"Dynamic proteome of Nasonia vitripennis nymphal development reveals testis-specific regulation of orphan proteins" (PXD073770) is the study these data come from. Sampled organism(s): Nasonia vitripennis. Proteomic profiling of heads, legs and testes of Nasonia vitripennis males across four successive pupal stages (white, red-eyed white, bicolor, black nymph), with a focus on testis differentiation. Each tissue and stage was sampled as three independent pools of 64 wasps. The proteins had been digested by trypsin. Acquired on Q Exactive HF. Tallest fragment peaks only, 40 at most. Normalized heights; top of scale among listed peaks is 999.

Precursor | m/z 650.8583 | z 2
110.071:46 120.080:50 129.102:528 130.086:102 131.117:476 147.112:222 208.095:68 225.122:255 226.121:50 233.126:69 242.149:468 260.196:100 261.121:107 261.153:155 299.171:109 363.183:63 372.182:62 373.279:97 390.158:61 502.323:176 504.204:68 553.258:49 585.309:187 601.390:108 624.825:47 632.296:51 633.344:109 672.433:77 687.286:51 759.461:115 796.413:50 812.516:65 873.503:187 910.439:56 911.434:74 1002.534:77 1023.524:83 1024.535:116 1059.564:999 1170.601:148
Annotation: y1 at 147.11, y2 at 260.20, y3 at 373.28, y4 at 502.32, y5 at 601.39, y6 at 672.43, y7 at 759.46, y8 at 873.50, y9 at 1002.53, y10 at 1059.56, b2 at 242.15, b3 at 299.17, y1-18 at 129.10, y1-17 at 130.09, y11-17 at 1170.60, y11-18^2 at 585.31, b2-17 at 225.12
Peptide call: LQGENSAVELLK
Confidence: 99%
Formula: C56H97N15O20 | Theoretical neutral mass: 1299.7034 Da | Error: -1.1 ppm | Intensity explained: 66% | Neutral mass: 1299.702 Da | Residues the ladder does not order: L1-Q2